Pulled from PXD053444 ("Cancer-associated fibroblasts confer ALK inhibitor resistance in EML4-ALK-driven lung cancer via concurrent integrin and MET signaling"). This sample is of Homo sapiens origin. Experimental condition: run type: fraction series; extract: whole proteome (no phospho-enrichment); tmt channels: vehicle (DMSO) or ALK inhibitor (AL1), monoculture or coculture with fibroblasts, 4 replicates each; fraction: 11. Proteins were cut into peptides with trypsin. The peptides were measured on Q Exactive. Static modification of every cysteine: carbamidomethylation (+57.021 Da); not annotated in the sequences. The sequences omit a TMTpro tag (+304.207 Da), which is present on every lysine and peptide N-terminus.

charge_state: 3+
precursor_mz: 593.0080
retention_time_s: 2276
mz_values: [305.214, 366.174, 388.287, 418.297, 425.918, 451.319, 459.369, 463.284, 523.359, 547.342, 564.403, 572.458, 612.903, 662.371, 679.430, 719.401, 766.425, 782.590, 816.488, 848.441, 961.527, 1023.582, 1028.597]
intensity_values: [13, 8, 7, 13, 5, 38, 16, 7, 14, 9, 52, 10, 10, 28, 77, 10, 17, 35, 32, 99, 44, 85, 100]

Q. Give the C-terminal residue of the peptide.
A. It is lysine (K).

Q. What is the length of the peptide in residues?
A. Peptide length = 11 residues.

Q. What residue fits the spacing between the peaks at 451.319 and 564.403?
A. The match is leucine or isoleucine (L/I): gap 113.084, residue mass 113.084.

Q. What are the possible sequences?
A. GTQAGEIHDLK [confident, 99%]

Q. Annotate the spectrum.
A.
intact tag: 305.214
int IHD: 366.174
y1: 451.319
b2: 463.284
y2: 564.403
y3: 679.430
b5: 719.401
y4: 816.488
b6: 848.441
b7: 961.527

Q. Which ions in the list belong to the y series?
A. y1, y2, y3 and y4.

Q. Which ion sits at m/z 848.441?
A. The ion b6 gives the peak at m/z 848.441; it corresponds to the first 6 residues (GTQAGE), charge 1+.

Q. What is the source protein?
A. ELKS/Rab6-interacting/CAST family member 1 (ERC1, Q8IUD2), residues 553 to 563.